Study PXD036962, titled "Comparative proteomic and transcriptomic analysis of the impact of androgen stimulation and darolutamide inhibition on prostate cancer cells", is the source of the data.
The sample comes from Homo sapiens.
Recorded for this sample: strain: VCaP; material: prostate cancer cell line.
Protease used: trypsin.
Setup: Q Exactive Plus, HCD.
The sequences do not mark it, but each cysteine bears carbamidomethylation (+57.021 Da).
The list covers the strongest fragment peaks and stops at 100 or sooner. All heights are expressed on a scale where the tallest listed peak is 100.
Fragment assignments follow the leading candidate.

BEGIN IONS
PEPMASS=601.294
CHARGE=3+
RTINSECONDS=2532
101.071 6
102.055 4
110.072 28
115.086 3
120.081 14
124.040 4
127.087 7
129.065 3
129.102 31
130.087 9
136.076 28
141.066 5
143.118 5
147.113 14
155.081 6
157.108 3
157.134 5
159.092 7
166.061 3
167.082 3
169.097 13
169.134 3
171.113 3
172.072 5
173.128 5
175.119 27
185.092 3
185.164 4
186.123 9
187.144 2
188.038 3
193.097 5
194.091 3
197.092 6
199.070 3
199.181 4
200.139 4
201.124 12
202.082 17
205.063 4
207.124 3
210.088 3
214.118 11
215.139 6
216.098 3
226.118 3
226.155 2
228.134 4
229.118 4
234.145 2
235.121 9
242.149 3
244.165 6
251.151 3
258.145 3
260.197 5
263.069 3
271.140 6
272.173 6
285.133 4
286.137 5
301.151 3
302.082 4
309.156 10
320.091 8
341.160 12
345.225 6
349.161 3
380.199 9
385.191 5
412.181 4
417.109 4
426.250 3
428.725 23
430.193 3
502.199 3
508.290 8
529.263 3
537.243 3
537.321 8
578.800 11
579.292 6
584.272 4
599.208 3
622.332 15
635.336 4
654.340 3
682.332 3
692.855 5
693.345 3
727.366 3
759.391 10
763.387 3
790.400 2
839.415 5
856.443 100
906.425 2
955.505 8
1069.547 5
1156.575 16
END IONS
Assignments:
y1: 175.119
y3: 345.225
y4: 508.290
y5: 622.332
y6: 759.391
y6(2+): 380.199
y7: 856.443
y7(2+): 428.725
y8: 955.505
y9: 1069.547
y10: 1156.575
y10(2+): 578.800
y11(2+): 635.336
y12(2+): 692.855
b2: 214.118
b3: 271.140
y1-18: 157.108
y7-17: 839.415
b2-17: 197.092
a2: 186.123
int(AV-28): 143.118
int(AV): 171.113
int(NG): 172.072
int(IS-28): 173.128
int(IS): 201.124
int(SN): 202.082
int(GM(+15.99)): 205.063
int(PH-28): 207.124
int(DI): 229.118
int(PH): 235.121
int(M(+15.99)D): 263.069
int(SNV): 301.151
int(GM(+15.99)D): 320.091
int(PHN): 349.161
int(DISN): 430.193
int(PHNYAV): 682.332
imm(H): 110.072
imm(Y): 136.076
Possible sequences:
1) VNGM(+15.99)DISNVPHNYAVR (secure, 99%)
Modified residues: oxidation on M4
Monoisotopic mass: 1800.8577 Da
Bond coverage: 13 of 15
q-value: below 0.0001
Protein's organism: Homo sapiens
Observed mass: 1800.860 Da